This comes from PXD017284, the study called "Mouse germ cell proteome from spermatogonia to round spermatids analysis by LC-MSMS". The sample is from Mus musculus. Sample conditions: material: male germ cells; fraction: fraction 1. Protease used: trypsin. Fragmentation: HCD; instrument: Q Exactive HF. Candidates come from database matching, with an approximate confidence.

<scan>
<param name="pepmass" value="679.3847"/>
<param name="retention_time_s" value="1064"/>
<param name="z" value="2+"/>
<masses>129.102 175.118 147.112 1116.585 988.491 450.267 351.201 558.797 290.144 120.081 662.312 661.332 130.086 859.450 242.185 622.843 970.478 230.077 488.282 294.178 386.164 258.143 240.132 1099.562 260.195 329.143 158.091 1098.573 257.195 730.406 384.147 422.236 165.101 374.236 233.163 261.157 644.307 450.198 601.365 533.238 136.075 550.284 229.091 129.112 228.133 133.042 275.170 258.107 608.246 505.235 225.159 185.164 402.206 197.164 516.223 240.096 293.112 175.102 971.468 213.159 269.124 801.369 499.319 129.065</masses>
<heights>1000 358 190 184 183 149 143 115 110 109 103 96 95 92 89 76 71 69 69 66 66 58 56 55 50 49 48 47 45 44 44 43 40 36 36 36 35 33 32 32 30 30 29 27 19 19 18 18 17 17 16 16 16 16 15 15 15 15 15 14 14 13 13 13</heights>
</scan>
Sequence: LKKEEEINNLK - 99%
Calculated mass: 1356.7613 Da; Explained intensity: 53%; Protein's organism: Mus musculus; Observed mass: 1356.755 Da
Peak annotations: 129.102 y(1)-H2O; 147.112 y(1); 1116.585 y(9); 988.491 y(8); 558.797 y(9)++; 130.086 y(1)-NH3; 859.450 y(7); 242.185 b(2); 622.843 y(10)++; 970.478 y(8)-H2O; 488.282 y(4); 1099.562 y(9)-NH3; 260.195 y(2); 1098.573 b(9); 730.406 y(6); 374.236 y(3); 601.365 y(5); 550.284 y(9)-NH3++; 225.159 b(2)-NH3; 971.468 y(8)-NH3; 499.319 b(4)